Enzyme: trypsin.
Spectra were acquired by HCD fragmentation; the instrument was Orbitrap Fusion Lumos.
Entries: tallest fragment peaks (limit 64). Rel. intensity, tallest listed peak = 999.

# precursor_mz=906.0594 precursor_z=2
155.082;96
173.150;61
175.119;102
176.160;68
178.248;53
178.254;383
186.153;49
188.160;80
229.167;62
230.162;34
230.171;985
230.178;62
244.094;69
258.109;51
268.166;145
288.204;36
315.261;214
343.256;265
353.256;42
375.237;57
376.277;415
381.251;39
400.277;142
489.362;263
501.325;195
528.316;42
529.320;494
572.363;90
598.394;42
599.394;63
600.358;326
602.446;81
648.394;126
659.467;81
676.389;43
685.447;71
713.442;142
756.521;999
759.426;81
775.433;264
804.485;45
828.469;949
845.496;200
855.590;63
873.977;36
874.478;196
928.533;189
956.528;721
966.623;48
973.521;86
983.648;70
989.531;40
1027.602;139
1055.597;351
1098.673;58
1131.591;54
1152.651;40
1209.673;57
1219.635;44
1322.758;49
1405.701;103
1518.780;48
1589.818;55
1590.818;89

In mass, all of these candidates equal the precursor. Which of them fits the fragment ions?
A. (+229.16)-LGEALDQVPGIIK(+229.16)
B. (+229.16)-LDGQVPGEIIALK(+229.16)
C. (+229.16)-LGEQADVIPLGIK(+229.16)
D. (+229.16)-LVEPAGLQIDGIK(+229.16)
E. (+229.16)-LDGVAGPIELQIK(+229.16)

(+229.16)-LGEALDQVPGIIK(+229.16), option A. Number of matched b and y ions: 19 for A, 4 for B, 10 for C, 4 for D and 4 for E.

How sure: firm
Marked peaks: 155.082 is internal PG | 230.171 is intact tag | 244.094 is internal DQ | 258.109 is internal GEA | 268.166 is internal PGI | 315.261 is a_1 | 343.256 is b_1 | 376.277 is y_1 | 381.251 is internal PGII | 400.277 is b_2 | 489.362 is y_2 | 501.325 is a_3 | 529.320 is b_3 | 572.363 is a_4 | 600.358 is b_4 | 602.446 is y_3 | 659.467 is y_4 | 685.447 is a_5 | 713.442 is b_5 | 756.521 is y_5 | 828.469 is b_6 | 855.590 is y_6 | 928.533 is a_7 | 956.528 is b_7 | 966.623 is y_7-NH3 | 983.648 is y_7 | 1027.602 is a_8 | 1055.597 is b_8 | 1098.673 is y_8 | 1152.651 is b_9 | 1209.673 is b_10 | 1322.758 is b_11
Probable second peptide in the scan: (+229.16)-LGEFM(+15.99)VDSALESLR (2+), giving 175.119 is y_1 | 288.204 is y_2 | 375.237 is y_3 | 676.389 is b_4 | 775.433 is y_7 | 989.531 is y_9